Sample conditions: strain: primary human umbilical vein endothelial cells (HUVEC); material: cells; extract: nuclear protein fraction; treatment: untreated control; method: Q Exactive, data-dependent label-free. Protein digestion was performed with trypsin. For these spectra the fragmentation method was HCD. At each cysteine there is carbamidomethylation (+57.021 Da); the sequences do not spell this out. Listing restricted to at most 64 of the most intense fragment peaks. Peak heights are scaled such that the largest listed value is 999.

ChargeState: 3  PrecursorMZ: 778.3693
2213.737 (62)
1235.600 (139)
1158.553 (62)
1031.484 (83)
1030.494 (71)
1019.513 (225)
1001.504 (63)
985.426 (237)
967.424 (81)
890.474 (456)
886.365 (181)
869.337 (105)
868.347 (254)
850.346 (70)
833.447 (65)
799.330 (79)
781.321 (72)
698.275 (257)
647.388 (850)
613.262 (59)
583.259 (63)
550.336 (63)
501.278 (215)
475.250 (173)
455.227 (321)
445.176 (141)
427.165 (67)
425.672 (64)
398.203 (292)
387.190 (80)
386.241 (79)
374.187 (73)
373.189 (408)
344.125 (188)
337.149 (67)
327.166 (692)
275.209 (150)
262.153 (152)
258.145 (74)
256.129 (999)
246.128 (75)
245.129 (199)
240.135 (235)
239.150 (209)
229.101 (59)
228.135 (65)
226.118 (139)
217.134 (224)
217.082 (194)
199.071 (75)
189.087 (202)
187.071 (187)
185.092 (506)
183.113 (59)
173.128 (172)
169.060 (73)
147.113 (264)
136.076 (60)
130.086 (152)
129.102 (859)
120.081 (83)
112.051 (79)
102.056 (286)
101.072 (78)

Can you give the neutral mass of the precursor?
Neutral mass: 2332.086 Da; formula: (m/z − 1.00728) × 3.

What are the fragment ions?
147.113 → y1
275.209 → y2
550.336 → y4
647.388 → y5
833.447 → y7
890.474 → y8
1019.513 → y9
1235.600 → y11
583.259 → b5
698.275 → b6
799.330 → b7
886.365 → b8
985.426 → b9
129.102 → y1-H2O
130.086 → y1-NH3
386.241 → y3-NH3
1001.504 → y9-H2O
337.149 → b3-H2O
781.321 → b7-H2O
868.347 → b8-H2O
869.337 → b8-NH3
967.424 → b9-H2O
199.071 → a2
327.166 → a3
344.125 → PMD internal
373.189 → PFQ internal
445.176 → PMDT internal
101.072 → Q immonium
102.056 → E immonium
120.081 → F immonium

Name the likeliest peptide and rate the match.
[Gln->pyro-Glu]-QDKPMDTSVLSEEGGEPFQKK
Assignment confidence: firm, 99%

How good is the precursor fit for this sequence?
The calculated m/z comes out at 778.3704, for an error of -1.4 ppm.

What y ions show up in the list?
y1, y2, y4, y5, y7, y8, y9 and y11.

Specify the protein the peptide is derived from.
TP53-binding protein 1 (TP53BP1, Q12888), residues 388 to 408.